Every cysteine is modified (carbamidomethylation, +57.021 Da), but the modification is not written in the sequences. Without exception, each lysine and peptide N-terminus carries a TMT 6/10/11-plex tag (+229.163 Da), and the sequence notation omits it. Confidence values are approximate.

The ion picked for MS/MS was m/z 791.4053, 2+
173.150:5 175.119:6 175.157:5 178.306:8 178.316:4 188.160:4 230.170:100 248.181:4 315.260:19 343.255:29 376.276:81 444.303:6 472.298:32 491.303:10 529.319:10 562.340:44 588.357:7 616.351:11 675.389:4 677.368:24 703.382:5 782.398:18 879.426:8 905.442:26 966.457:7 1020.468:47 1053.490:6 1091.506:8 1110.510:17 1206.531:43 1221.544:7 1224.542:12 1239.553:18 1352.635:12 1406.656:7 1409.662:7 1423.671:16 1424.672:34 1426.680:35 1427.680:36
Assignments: 230.170 -> tag ion; 376.276 -> y1+; 1020.468 -> b8+; 562.340 -> y3+; 1206.531 -> b10+; 472.298 -> b2+; 343.255 -> b1+; 905.442 -> b7+; 677.368 -> y4+; 315.260 -> a1+; 782.398 -> p-H2O++; 1239.553 -> y10+; 1110.510 -> y9+; 616.351 -> b4+; 491.303 -> y2+; 529.319 -> b3+; 879.426 -> y6+; 1091.506 -> b9+; 966.457 -> y7+; 1221.544 -> y10-H2O+; 588.357 -> a4+; 444.303 -> a2+; 1053.490 -> y8+; 703.382 -> b5+; 675.389 -> a5+
Best hit: LEGSSSDDADK (99%)
Elemental formula: C59[13C]8H110N14[15N]2O27; Precursor error: +1.6 ppm; Share of listed intensity explained: 75%; Neutral mass: 1580.796 Da; Order not shown by the fragments: S6-D7

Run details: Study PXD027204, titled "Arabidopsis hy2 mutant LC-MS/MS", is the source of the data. Species sampled: Arabidopsis thaliana. Sample conditions: strain: Col-4; material: seedlings; genotype: wild type; medium: half-strength Murashige and Skoog, 1% sucrose, agar; fraction: 5. Digestion protease: trypsin. MS/MS on Orbitrap Fusion Lumos, fragmentation by HCD.